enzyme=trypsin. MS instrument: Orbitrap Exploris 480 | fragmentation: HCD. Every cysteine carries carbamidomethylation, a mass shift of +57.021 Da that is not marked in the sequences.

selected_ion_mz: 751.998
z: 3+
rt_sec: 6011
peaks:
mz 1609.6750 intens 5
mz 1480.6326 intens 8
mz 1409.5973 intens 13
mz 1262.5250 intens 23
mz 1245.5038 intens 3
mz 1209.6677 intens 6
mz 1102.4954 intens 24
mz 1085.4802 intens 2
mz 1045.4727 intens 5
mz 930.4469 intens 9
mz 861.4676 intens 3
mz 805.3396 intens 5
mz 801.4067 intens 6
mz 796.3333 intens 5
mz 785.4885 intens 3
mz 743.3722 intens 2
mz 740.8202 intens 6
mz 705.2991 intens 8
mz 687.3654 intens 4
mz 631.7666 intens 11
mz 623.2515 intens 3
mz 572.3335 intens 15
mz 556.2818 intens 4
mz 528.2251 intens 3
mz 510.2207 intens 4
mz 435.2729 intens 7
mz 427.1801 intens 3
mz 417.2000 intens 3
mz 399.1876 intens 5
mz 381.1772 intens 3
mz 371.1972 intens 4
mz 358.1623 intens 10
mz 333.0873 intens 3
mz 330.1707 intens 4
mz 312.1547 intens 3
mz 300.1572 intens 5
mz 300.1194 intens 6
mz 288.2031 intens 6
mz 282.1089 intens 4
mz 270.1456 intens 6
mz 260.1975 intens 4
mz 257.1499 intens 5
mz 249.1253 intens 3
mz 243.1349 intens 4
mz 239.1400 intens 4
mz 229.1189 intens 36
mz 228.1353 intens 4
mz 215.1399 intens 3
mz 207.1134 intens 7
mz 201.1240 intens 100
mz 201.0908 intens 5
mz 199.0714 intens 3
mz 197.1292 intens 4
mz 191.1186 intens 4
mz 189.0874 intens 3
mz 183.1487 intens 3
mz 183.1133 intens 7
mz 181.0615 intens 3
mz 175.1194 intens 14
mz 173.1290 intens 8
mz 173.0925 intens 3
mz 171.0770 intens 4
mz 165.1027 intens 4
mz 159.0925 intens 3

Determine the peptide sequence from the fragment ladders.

The precursor at m/z 751.998, charge 3+, has a neutral mass of 2252.972 Da.

The y-ion series, read from the C-terminus, with a start of 19.018 (water plus a proton):
y1 175.1194: +156.1016 = R
y2 288.2031: +113.0837 = L/I
y3 435.2729: +147.0698 = F
y4 572.3335: +137.0606 = H
y5 687.3654: +115.0319 = D
y6 801.4067: +114.0413 = N
y7 930.4469: +129.0402 = E
y8 1045.4727: +115.0258 = D
y9 1102.4954: +57.0227 = G
y10 1262.5250: +160.0296 = C(+57.02)
y11 1409.5973: +147.0723 = F
y12 1480.6326: +71.0353 = A
y13 1609.6750: +129.0424 = E
Beyond the last y ion, up to the whole peptide (MH+): 644.30 = a stretch that the mass alone does not identify

b-ion series, N-terminus onward, starting at 1.007 (a proton):
b2 229.1189: +228.1116 = possibly D + L/I, or E + V, or M + P
b3 358.1623: +129.0434 = E

From b 358.1623, y 1609.6750 and the neutral mass: 287.15 = possibly M + R

Together the steps give (228.1116 Da)E(287.15 Da)EAFCGDENDHFLR, with each open stretch written as its mass. Any L could be I.

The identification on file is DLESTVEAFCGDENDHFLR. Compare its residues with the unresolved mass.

- DL: calculated 228.111, observed 228.1116
- STV: calculated 287.148, observed 287.15
The peptide's calculated mass is 2252.964 Da.

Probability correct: 99%
Fragment matches:
171.0770,internal ST-H2O
175.1194,y1
189.0874,internal ST
201.1240,a2
215.1399,internal LE-CO
229.1189,b2
243.1349,internal LE
288.2031,y2
300.1572,internal VEA
330.1707,a3
333.0873,internal CGD
358.1623,b3
417.2000,internal ESTV
427.1801,b4-H2O
435.2729,y3
572.3335,y4
623.2515,y10-NH3 2+
631.7666,y10 2+
687.3654,y5
705.2991,y11 2+
740.8202,y12 2+
796.3333,y13-H2O 2+
801.4067,y6
805.3396,y13 2+
930.4469,y7
1045.4727,y8
1102.4954,y9
1245.5038,y10-NH3
1262.5250,y10
1409.5973,y11
1480.6326,y12
1609.6750,y13